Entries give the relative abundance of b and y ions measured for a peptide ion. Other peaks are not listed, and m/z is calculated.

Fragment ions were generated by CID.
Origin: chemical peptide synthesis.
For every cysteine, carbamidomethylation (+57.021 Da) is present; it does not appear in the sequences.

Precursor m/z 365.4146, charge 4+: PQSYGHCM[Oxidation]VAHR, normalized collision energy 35
[977.3604,1] <b8>
[830.3250,1] <b7>
[789.3494,12] <y6>
[670.2944,11] <b6>
[629.3188,9] <y5>
[617.2662,31] <y10(2+)>
[573.7502,113] <y9(2+)>
[538.7180,341] <b9(2+)>
[533.2354,40] <b5>
[492.2185,485] <y8(2+)>
[489.1838,730] <b8(2+)>
[482.2834,109] <y4>
[476.2140,32] <b4>
[463.7078,123] <y7(2+)>
[454.5328,104] <y11(3+)>
[428.8465,88] <b11(3+)>
[415.6661,194] <b7(2+)>
[411.8466,668] <y10(3+)>
[395.1783,470] <y6(2+)>
[383.2150,638] <y3>
[382.8359,638] <y9(3+)>
[335.6508,253] <b6(2+)>
[315.1630,40] <y5(2+)>
[313.1506,214] <b3>
[312.1779,1000] <y2>
[309.4743,191] <y7(3+)>
[263.7880,10] <y6(3+)>
[241.6453,17] <y4(2+)>
[226.1186,194] <b2>
[192.1111,46] <y3(2+)>
[175.1190,149] <y1>
[161.4326,1] <y4(3+)>
[156.5926,88] <y2(2+)>

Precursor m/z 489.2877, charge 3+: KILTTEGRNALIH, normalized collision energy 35
[1224.6696,1] <y11>
[1197.6949,11] <b11>
[1111.5854,8] <y10>
[1084.6110,1] <b10>
[1013.5738,2] <b9>
[1010.5378,9] <y9>
[909.4901,6] <y8>
[899.5309,2] <b8>
[780.4475,17] <y7>
[743.4298,2] <b7>
[723.4260,2] <y6>
[686.4083,92] <b6>
[669.3804,868] <y12(2+)>
[655.8932,370] <b12(2+)>
[612.8384,1000] <y11(2+)>
[599.3511,195] <b11(2+)>
[567.3250,16] <y5>
[556.2964,344] <y10(2+)>
[542.8091,37] <b10(2+)>
[507.2906,7] <b9(2+)>
[505.7725,44] <y9(2+)>
[456.3181,17] <b4>
[455.2487,21] <y8(2+)>
[453.2820,16] <y4>
[450.2691,21] <b8(2+)>
[390.7274,446] <y7(2+)>
[382.2449,21] <y3>
[372.2185,2] <b7(2+)>
[362.2166,2] <y6(2+)>
[355.2704,18] <b3>
[284.1661,2] <y5(2+)>
[279.1865,1] <b5(2+)>
[269.1608,69] <y2>
[242.1863,37] <b2>
[227.1446,8] <y4(2+)>
[191.6261,1] <y3(2+)>
[178.1388,1] <b3(2+)>
[156.0768,233] <y1>

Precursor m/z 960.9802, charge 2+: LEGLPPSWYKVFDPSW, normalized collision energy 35
[1807.8690,1] <y15>
[1678.8264,5] <y14>
[1629.8312,1] <b14>
[1621.8049,2] <y13>
[1532.7784,211] <b13>
[1508.7208,276] <y12>
[1417.7515,76] <b12>
[1411.6681,33] <y11>
[1314.6154,15] <y10>
[1270.6830,36] <b11>
[1227.5834,17] <y9>
[1171.6146,11] <b10>
[1043.5197,23] <b9>
[1041.5040,38] <y8>
[904.4381,11] <y15(2+)>
[880.4564,37] <b8>
[878.4407,32] <y7>
[858.9352,38] <b15(2+)>
[839.9169,17] <y14(2+)>
[811.4061,14] <y13(2+)>
[766.8928,7] <b13(2+)>
[754.8641,1000] <y12(2+)>
[750.3457,7] <y6>
[709.3793,5] <b12(2+)>
[706.3377,5] <y11(2+)>
[694.3770,8] <b7>
[651.2773,12] <y5>
[614.2953,1] <y9(2+)>
[607.3450,4] <b6>
[586.3110,1] <b10(2+)>
[521.2556,1] <y8(2+)>
[510.2922,5] <b5>
[504.2089,34] <y4>
[413.2395,29] <b4>
[389.1819,127] <y3>
[300.1554,28] <b3>
[292.1292,11] <y2>

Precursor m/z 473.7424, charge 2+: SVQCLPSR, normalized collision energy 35
[859.4454,1] <y7>
[772.3658,9] <b7>
[760.3770,383] <y6>
[685.3338,10] <b6>
[632.3185,356] <y5>
[588.2810,169] <b5>
[475.1969,1] <b4>
[472.2878,1] <y4>
[430.2263,22] <y7(2+)>
[380.6922,1000] <y6(2+)>
[359.2037,431] <y3>
[316.6629,13] <y5(2+)>
[315.1663,104] <b3>
[262.1510,20] <y2>
[236.6475,1] <y4(2+)>
[187.1077,121] <b2>
[175.1190,15] <y1>

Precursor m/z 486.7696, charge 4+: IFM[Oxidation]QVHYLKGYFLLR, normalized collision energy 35
[1048.5284,5] <b8>
[1009.6193,1] <y8>
[935.4444,5] <b7>
[896.5353,2] <y7>
[828.9340,2] <b13(2+)>
[772.3920,8] <b12(2+)>
[772.3810,8] <b6>
[768.9379,46] <y12(2+)>
[768.4403,46] <y6>
[711.4188,5] <y5>
[704.9086,10] <y11(2+)>
[698.8577,1] <b11(2+)>
[655.3744,30] <y10(2+)>
[635.3221,5] <b5>
[617.3260,7] <b10(2+)>
[590.6531,11] <b14(3+)>
[588.8154,4] <b9(2+)>
[586.8450,39] <y9(2+)>
[561.9728,1000] <y13(3+)>
[552.9584,5] <b13(3+)>
[548.3555,10] <y4>
[536.2537,5] <b4>
[524.7679,4] <b8(2+)>
[515.2637,6] <b12(3+)>
[512.9611,12] <y12(3+)>
[505.3133,22] <y8(2+)>
[468.2258,87] <b7(2+)>
[448.7713,11] <y7(2+)>
[437.2520,14] <y10(3+)>
[408.1952,9] <b3>
[401.2871,21] <y3>
[392.8793,1] <b9(3+)>
[391.5657,4] <y9(3+)>
[386.6942,10] <b6(2+)>
[384.7238,4] <y6(2+)>
[356.2130,3] <y5(2+)>
[337.2113,2] <y8(3+)>
[299.5166,3] <y7(3+)>
[288.2030,10] <y2>
[274.6814,6] <y4(2+)>
[261.1598,50] <b2>
[201.1472,6] <y3(2+)>
[175.1190,4] <y1>